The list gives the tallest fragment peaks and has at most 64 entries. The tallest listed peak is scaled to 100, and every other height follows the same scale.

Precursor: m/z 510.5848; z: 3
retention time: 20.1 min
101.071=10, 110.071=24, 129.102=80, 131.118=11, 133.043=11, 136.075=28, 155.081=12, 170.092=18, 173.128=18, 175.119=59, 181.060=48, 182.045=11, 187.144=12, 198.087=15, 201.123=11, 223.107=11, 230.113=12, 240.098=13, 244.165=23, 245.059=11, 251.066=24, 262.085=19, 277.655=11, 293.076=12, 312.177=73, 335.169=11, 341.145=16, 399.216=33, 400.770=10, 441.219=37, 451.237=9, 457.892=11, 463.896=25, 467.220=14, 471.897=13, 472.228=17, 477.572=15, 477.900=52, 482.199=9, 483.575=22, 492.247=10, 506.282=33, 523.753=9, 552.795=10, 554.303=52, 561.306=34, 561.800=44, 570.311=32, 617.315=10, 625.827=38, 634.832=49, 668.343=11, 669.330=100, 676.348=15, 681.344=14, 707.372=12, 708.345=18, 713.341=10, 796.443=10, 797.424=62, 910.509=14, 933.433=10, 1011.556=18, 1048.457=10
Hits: {"NM[+15.9949]EQTIKDLQ[+0.9840]HR": "99%"}
Calculated monoisotopic mass: 1528.7304 Da
Mass error: +1.4 ppm
Intensity explained: 55%
Measured neutral mass: 1528.733 Da
Peaks accounted for: Imm-Q = 101.071 | Imm-H = 110.071 | y1 = 175.119 | b2-64 = 198.087 | int(QT) = 230.113 | b2-17 = 245.059 | b2 = 262.085 | y4^2 = 277.655 | y2 = 312.177 | y5^2 = 335.169 | y6^2 = 399.216 | y3 = 441.219 | y8^2 = 506.282 | y4 = 554.303 | y9-18^2 = 561.306 | y9-17^2 = 561.800 | y9^2 = 570.311 | y10-18^2 = 625.827 | y10^2 = 634.832 | y5 = 669.330 | y11-64^2 = 676.348 | y11^2 = 708.345 | y6 = 797.424 | y7 = 910.509 | y8 = 1011.556

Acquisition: Organism of origin: Homo sapiens. Conditions of this sample: material: right atrium biopsy; clinical group: mitral valve regurgitation; fraction: 1. The protease here was trypsin. The peptide ions were fragmented by HCD; the mass spectrometer was Q Exactive.